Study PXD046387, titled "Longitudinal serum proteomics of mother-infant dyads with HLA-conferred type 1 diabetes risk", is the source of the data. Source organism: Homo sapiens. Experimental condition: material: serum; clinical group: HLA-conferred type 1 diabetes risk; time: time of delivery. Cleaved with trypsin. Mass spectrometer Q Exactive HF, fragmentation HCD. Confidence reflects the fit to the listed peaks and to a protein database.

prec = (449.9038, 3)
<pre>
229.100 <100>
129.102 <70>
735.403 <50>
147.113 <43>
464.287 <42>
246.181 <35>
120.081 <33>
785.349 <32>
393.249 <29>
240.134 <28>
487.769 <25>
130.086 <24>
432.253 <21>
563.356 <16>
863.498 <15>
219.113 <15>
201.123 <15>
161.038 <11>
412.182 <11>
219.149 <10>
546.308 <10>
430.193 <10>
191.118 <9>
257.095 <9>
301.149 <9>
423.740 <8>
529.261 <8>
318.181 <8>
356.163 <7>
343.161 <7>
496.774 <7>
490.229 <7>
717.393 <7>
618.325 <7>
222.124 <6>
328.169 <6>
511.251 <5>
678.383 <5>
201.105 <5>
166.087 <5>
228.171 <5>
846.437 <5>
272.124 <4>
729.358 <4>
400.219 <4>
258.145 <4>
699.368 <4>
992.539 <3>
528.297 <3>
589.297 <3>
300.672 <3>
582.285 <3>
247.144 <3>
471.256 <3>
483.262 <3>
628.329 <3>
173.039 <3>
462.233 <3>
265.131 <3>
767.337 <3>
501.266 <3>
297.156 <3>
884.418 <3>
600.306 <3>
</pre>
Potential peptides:
* C[Pyro-carbamidomethyl]LVEKGDVAFVK | 0.75
Neutral mass: 1346.690 Da
Assignments: 147.113 = y1, 246.181 = y2, 393.249 = y3, 464.287 = y4, 563.356 = y5, 678.383 = y6, 735.403 = y7, 863.498 = y8, 432.253 = y8 2+, 992.539 = y9, 496.774 = y9 2+, 546.308 = y10 2+, 257.095 = b2, 356.163 = b3, 785.349 = b7, 884.418 = b8, 129.102 = y1-H2O, 130.086 = y1-NH3, 228.171 = y2-H2O, 717.393 = y7-H2O, 423.740 = y8-NH3 2+, 487.769 = y9-H2O 2+, 767.337 = b7-H2O, 229.100 = a2, 328.169 = a3, 191.118 = int AF-CO, 219.113 = int AF, 219.149 = int FV-CO, 240.134 = int EK-H2O, 247.144 = int FV, 258.145 = int EK, 272.124 = int GDV, 301.149 = int KGD, 318.181 = int VAF, 343.161 = int GDVA, 400.219 = int KGDV, 430.193 = int EKGD, 120.081 = Imm-F